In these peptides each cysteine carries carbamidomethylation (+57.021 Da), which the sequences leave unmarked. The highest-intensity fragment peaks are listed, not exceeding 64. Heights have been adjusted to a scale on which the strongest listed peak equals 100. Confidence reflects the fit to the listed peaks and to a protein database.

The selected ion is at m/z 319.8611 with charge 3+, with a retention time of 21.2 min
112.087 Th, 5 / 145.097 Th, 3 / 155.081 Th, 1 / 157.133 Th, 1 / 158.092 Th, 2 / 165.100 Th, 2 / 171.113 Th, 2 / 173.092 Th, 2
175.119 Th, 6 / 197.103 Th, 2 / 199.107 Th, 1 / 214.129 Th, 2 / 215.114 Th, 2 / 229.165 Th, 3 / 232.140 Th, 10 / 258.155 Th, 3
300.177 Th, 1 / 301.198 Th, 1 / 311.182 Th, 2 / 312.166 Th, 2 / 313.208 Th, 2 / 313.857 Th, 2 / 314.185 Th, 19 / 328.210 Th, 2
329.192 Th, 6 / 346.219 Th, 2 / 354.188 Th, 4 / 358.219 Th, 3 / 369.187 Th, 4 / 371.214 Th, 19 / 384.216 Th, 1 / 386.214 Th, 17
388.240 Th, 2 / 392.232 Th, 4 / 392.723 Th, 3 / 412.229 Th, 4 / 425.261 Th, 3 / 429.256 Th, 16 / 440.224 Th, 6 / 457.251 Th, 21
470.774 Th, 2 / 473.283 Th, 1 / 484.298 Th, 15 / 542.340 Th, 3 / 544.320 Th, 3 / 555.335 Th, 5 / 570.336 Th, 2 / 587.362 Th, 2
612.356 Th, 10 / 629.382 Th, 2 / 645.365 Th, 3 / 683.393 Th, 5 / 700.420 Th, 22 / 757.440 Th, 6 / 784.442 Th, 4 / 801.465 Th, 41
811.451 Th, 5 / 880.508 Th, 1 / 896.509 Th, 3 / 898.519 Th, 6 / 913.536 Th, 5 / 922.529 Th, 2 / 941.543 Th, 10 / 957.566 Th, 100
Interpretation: RTAGAIRGR (prob. 0.99)
Formula: C38H72N18O11
Theoretical neutral mass: 956.5628 Da
Error: -1.4 ppm
Intensity explained: 82%
Bonds covered: 8 of 8
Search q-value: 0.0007
Precursor neutral mass: 956.561 Da
Matched peaks:
112.087 Th, 5 immonium R-NH3 / 145.097 Th, 3 TA-CO internal / 155.081 Th, 1 TA-H2O internal / 157.133 Th, 1 ? / 158.092 Th, 2 y1-NH3 / 165.100 Th, 2 b3 2+ / 171.113 Th, 2 ? / 173.092 Th, 2 TA internal
175.119 Th, 6 y1 / 197.103 Th, 2 ? / 199.107 Th, 1 ? / 214.129 Th, 2 y2-H2O / 215.114 Th, 2 y2-NH3 / 229.165 Th, 3 ? / 232.140 Th, 10 y2 / 258.155 Th, 3 b2
300.177 Th, 1 ? / 301.198 Th, 1 a3 / 311.182 Th, 2 b3-H2O / 312.166 Th, 2 b3-NH3 / 313.208 Th, 2 ? / 313.857 Th, 2 p-H2O 3+ / 314.185 Th, 19 p-NH3 3+ / 328.210 Th, 2 ?
329.192 Th, 6 b3 / 346.219 Th, 2 ? / 354.188 Th, 4 ? / 358.219 Th, 3 a4 / 369.187 Th, 4 b4-NH3 / 371.214 Th, 19 y3-NH3 / 384.216 Th, 1 ? / 386.214 Th, 17 b4
388.240 Th, 2 y3 / 392.232 Th, 4 b8 2+ / 392.723 Th, 3 y8-NH3 2+ / 412.229 Th, 4 ? / 425.261 Th, 3 ? / 429.256 Th, 16 a5 / 440.224 Th, 6 b5-NH3 / 457.251 Th, 21 b5
470.774 Th, 2 ? / 473.283 Th, 1 ? / 484.298 Th, 15 y4-NH3 / 542.340 Th, 3 a6 / 544.320 Th, 3 ? / 555.335 Th, 5 y5-NH3 / 570.336 Th, 2 b6 / 587.362 Th, 2 ?
612.356 Th, 10 y6-NH3 / 629.382 Th, 2 y6 / 645.365 Th, 3 ? / 683.393 Th, 5 y7-NH3 / 700.420 Th, 22 y7 / 757.440 Th, 6 ? / 784.442 Th, 4 y8-NH3 / 801.465 Th, 41 y8
811.451 Th, 5 ? / 880.508 Th, 1 ? / 896.509 Th, 3 ? / 898.519 Th, 6 ? / 913.536 Th, 5 ? / 922.529 Th, 2 ? / 941.543 Th, 10 ? / 957.566 Th, 100 p

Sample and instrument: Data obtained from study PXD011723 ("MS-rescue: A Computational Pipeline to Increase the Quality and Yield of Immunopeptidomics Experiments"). Sample from Homo sapiens. These are peptides measured without any protease digest. Spectra were acquired on Orbitrap Fusion Lumos.